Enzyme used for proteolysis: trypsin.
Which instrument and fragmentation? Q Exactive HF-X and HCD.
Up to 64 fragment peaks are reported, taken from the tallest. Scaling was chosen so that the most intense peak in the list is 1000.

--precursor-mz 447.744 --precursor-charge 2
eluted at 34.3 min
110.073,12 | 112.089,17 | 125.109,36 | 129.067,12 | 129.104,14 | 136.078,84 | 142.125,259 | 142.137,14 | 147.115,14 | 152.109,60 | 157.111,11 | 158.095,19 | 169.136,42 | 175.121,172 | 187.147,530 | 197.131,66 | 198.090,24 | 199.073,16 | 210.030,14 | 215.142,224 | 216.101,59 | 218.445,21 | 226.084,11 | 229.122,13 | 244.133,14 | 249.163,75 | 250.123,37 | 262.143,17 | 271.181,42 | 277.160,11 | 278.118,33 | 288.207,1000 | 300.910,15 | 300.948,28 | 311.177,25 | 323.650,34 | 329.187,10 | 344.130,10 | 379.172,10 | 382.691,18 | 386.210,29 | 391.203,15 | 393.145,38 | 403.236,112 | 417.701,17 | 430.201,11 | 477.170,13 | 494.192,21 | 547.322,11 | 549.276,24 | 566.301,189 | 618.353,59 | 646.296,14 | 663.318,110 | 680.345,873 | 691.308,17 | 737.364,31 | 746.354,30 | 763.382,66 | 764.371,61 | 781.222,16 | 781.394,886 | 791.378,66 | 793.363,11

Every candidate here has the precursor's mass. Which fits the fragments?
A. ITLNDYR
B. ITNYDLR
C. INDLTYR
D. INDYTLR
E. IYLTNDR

Result: B, ITNYDLR.

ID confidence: almost certain
Annotation:
ion	m/z
y1	175.121
y2	288.207
y3	403.236
y4	566.301
y5	680.345
y6	781.394
y6++	391.203
b2	215.142
b3	329.187
y1-H2O	157.111
y1-NH3	158.095
y2-NH3	271.181
y3-NH3	386.210
y4-NH3	549.276
y5-NH3	663.318
y6-H2O	763.382
y6-NH3	764.371
y6-NH3++	382.691
b2-H2O	197.131
b3-H2O	311.177
a2	187.147
int. TN-H2O	198.090
int. TN	216.101
int. DL	229.122
int. NY-CO	250.123
int. NY	278.118
int. NYD	393.145
int. TNYD	494.192
imm. R-NH3	112.089
imm. Y	136.078